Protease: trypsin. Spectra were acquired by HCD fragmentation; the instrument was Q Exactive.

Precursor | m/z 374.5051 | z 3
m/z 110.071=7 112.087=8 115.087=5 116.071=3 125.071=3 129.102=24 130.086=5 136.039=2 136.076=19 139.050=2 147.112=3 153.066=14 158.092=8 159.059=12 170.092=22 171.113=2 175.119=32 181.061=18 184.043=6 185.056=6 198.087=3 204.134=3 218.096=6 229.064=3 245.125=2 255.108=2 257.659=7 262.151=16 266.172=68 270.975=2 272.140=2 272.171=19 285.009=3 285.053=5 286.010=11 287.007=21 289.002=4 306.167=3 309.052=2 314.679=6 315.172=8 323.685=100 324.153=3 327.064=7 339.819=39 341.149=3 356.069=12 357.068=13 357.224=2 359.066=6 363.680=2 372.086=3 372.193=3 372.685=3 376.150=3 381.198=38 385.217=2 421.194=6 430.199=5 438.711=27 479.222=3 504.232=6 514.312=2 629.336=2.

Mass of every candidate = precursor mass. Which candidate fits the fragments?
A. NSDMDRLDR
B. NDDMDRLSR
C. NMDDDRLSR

Answer: C

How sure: 0.99
Annotation: 112.087 -> imm. R-NH3, 158.092 -> y1-NH3, 175.119 -> y1, 218.096 -> a2, 229.064 -> b2-NH3, 245.125 -> y2-NH3, 257.659 -> y4-NH3++, 262.151 -> y2, 266.172 -> y4++, 314.679 -> y5-H2O++, 315.172 -> y5-NH3++, 323.685 -> y5++, 357.224 -> y3-H2O, 372.193 -> y6-H2O++, 372.685 -> y6-NH3++, 381.198 -> y6++, 385.217 -> internal DRL, 430.199 -> y7-NH3++, 438.711 -> y7++, 504.232 -> y8++, 514.312 -> y4-NH3, 629.336 -> y5-NH3